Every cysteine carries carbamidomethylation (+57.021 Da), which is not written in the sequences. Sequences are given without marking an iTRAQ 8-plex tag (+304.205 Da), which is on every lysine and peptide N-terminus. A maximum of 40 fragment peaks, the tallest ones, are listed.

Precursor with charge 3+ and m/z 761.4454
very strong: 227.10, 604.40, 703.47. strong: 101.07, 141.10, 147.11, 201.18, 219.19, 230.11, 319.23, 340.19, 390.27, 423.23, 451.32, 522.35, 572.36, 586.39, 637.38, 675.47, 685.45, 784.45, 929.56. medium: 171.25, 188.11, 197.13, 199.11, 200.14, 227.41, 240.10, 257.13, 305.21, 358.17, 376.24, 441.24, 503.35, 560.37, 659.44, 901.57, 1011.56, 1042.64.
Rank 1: unidentified
Neutral mass: 2281.314 Da

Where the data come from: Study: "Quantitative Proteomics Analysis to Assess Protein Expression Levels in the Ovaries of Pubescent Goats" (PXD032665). The material is from Capra hircus. The sample: strain: Anhui white goat; material: ovary; itraq mix: prepubertal and pubertal ovaries. Enzyme used for proteolysis: trypsin. Instrument = Q Exactive HF.